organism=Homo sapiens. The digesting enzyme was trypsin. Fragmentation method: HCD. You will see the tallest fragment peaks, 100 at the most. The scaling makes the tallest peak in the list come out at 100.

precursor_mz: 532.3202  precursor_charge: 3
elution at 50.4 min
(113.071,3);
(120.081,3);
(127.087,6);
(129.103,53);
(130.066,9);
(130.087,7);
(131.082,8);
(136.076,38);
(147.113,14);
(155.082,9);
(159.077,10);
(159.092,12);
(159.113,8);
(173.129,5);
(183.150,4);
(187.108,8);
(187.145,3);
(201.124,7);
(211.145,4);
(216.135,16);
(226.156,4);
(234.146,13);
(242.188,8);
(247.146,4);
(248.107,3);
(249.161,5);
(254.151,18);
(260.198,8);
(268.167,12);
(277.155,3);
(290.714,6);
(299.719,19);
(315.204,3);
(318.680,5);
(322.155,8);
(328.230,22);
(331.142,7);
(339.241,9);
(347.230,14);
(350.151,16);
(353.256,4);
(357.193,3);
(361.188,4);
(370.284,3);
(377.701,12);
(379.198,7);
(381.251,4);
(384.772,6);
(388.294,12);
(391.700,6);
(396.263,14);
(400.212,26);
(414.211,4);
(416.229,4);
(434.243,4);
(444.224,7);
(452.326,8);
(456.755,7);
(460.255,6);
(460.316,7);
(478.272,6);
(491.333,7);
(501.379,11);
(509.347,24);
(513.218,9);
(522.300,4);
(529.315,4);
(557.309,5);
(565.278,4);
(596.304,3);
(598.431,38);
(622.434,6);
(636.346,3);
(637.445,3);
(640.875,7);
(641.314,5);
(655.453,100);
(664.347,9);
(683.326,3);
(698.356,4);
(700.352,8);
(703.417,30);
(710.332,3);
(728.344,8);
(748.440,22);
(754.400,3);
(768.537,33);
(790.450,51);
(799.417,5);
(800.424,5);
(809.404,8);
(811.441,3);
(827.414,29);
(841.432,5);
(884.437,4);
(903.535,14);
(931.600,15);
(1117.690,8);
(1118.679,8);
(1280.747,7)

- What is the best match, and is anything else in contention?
  VSKYWYLGPLKIK
Est. probability: 0.99

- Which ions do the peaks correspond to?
  * 147.113 = y1 +K
* 260.198 = y2 +I
* 388.294 = y3 +K
* 501.379 = y4 +L
* 598.431 = y5 +P
* 299.719 = y5(2+)
* 655.453 = y6 +G
* 328.230 = y6(2+)
* 768.537 = y7 +L
* 384.772 = y7(2+)
* 931.600 = y8 +Y
* 1117.690 = y9 +W
* 1280.747 = y10 +Y
* 640.875 = y10(2+)
* 748.440 = y12(2+) +SK
* 187.108 = b2 +VS
* 315.204 = b3 +K
* 478.272 = b4 +Y
* 664.347 = b5 +W
* 827.414 = b6 +Y
* 414.211 = b6(2+)
* 129.103 = y1-H2O
* 130.087 = y1-NH3
* 242.188 = y2-H2O
* 370.284 = y3-H2O
* 460.255 = b4-H2O
* 809.404 = b6-H2O
* 159.113 = a2
* 799.417 = a6
* 127.087 = GP-CO internal
* 155.082 = GP internal
* 183.150 = PL-CO internal
* 211.145 = PL internal
* 216.135 = SK internal
* 249.161 = YL-CO internal
* 268.167 = LGP internal
* 277.155 = YL internal
* 322.155 = YW-CO internal
* 339.241 = PLK internal
* 350.151 = YW internal
* 361.188 = SKY-H2O internal
* 379.198 = SKY internal
* 381.251 = LGPL internal
* 396.263 = GPLK internal
* 452.326 = PLKI internal
* 513.218 = YWY internal
* 565.278 = SKYW internal
* 641.314 = KYWY internal
* 136.076 = Y immonium
* 159.092 = W immonium